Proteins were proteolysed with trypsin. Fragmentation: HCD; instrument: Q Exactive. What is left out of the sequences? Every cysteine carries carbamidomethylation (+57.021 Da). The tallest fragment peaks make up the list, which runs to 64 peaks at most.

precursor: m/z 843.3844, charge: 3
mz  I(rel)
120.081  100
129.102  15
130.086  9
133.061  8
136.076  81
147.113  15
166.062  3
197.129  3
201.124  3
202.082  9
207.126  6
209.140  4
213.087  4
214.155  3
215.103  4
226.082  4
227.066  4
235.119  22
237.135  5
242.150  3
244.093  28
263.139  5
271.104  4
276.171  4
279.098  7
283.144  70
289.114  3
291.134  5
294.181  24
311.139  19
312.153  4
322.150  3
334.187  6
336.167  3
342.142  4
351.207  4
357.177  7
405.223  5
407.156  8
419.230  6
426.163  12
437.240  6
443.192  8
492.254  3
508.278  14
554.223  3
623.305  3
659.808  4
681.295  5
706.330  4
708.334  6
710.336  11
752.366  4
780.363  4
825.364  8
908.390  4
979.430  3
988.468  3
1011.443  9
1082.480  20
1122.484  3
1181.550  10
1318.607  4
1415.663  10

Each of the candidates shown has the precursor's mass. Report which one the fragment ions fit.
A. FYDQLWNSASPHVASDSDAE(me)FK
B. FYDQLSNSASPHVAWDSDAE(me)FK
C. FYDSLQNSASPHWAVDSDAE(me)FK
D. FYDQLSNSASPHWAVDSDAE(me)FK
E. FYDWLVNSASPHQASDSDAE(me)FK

B: FYDQLSNSASPHVAWDSDAE(me)FK. Count the b and y ions that match: 12 for A, 18 for B, 15 for C, 16 for D and 10 for E.

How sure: probable
Peak labels: 120.08 = Imm-F, 129.10 = y(1)-H2O, 130.09 = y(1)-NH3, 136.08 = Imm-Y, 147.11 = y(1), 201.12 = internal-LS, 202.08 = internal-SN, 207.13 = internal-PH-CO, 209.14 = internal-HV-CO, 214.16 = internal-QL-CO, 215.10 = internal-AE(me), 235.12 = internal-PH, 237.14 = internal-HV, 242.15 = internal-QL, 244.09 = internal-DQ, 263.14 = internal-E(me)F-CO, 271.10 = internal-SNS-H2O, 276.17 = y(2)-H2O, 279.10 = internal-YD, 283.14 = a(2), 289.11 = internal-SNS, 291.13 = internal-E(me)F, 294.18 = y(2), 311.14 = b(2), 312.15 = y(5)²⁺, 322.15 = internal-SPH, 334.19 = internal-PHV, 357.18 = internal-DQL, 405.22 = internal-PHVA, 407.16 = internal-YDQ, 419.23 = y(3)-H2O, 426.16 = b(3), 437.24 = y(3), 508.28 = y(4), 554.22 = b(4), 623.31 = y(5), 659.81 = y(11)²⁺, 706.33 = internal-PHVAWD, 708.33 = y(12)²⁺, 710.34 = y(6), 825.36 = y(7), 1011.44 = y(8), 1082.48 = y(9), 1181.55 = y(10), 1318.61 = y(11), 1415.66 = y(12)